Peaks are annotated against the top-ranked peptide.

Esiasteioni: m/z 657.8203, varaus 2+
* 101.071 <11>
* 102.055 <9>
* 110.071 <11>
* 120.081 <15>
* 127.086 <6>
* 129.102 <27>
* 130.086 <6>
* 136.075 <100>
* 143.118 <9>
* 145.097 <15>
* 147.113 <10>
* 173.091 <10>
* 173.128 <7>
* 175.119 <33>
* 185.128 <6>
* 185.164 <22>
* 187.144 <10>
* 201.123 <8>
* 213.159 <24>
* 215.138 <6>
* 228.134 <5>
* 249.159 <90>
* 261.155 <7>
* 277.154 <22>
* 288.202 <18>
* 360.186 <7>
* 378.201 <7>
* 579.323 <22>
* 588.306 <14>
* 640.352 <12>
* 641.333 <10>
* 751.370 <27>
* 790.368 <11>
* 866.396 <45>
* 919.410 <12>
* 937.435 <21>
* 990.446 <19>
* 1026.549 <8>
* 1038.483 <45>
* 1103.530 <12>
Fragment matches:
101.071,Imm-Q
136.075,Imm-Y
145.097,int TA-CO
173.091,int TA
175.119,y1
187.144,int IT-CO
215.138,int IT
249.159,a2
277.154,b2
288.202,y2
378.201,b3
579.323,y4
751.370,y6
866.396,y7
937.435,y8
1038.483,y9
Top hit: YITAN[+0.9840]GDYQLR
Assignment confidence: very high, 99%
Formula: C58H87N15O20
Intensity explained: 64%
Backbone bonds with an ion: 7 of 10
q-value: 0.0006
Protein: MHD domain-containing protein (PTTT1_LOCUS54290, A0A8J9SJC4)
Organism: Phaeodactylum tricornutum
Stretches of unproven order: Y1-I2, G6-D7, Y8-Q9

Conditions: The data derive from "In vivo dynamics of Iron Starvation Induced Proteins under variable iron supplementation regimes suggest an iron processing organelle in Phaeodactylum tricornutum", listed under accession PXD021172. The sample originates from Phaeodactylum tricornutum. Recorded for this sample: material: cells. Protein cleavage by trypsin. Analysis was carried out on Q Exactive Plus.